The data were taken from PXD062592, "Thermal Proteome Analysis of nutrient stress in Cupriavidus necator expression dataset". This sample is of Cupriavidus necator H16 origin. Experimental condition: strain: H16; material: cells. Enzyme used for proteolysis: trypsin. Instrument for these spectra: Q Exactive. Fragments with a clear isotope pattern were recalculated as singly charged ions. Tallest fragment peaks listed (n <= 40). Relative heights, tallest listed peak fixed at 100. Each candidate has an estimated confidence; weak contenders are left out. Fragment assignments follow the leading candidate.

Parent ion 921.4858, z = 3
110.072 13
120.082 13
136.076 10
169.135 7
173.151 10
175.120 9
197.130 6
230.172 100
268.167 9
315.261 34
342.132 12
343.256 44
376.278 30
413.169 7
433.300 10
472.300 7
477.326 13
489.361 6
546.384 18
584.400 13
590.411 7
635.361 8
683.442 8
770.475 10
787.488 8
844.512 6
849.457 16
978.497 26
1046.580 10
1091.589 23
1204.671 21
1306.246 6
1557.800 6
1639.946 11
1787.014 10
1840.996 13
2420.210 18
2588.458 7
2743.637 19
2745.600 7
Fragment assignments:
* 376.28 = y1 +K[TMT6plex]
* 477.33 = y2 +T
* 590.41 = y3 +I
* 2420.21 = y21
* 343.26 = b1 +[TMT6plex]-I
* 315.26 = a1
* 268.17 = internal PVA
* 120.08 = immonium F
* 136.08 = immonium Y
* 230.17 = tag ion
Potential peptides:
* [TMT6plex]-IPVAVFEGINAGDSDYSAVITK[TMT6plex] + a potassium ion in place of a proton (+37.956 Da) (site open) | tentative, 40%
Measured neutral mass: 2761.436 Da